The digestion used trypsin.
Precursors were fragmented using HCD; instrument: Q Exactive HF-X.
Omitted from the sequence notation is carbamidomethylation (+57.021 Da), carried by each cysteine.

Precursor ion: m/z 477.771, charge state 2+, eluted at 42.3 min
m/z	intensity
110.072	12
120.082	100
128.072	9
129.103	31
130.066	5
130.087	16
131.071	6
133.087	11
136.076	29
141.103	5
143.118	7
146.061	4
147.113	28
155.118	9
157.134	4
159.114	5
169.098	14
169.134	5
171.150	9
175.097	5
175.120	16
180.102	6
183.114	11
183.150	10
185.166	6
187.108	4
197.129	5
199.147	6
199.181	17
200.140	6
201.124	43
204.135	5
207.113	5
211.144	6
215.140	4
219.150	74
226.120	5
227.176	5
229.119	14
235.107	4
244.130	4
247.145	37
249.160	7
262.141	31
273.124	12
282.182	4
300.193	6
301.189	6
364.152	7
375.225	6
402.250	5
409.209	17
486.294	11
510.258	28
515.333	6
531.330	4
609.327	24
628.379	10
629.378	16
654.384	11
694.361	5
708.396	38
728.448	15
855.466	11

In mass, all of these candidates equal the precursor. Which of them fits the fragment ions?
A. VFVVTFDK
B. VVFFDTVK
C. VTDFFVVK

Best fit: A
The b and y ions that match come to 8 for A, 4 for B and 3 for C.

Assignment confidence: 0.99
Matched peaks:
ion	m/z
immonium F	120.082
a2	219.150
internal-VT	201.124
y6	708.396
b2	247.145
y2	262.141
y1-H2O	129.103
y1	147.113
y4	510.258
y5	609.327
y3	409.209
y1-NH3	130.087
internal-VT-H2O	183.114
y7	855.466
internal-VV-CO	171.150
internal-TFD	364.152
internal-VV	199.147
internal-VVT	300.193
y2-H2O	244.130
internal-VVT-H2O	282.182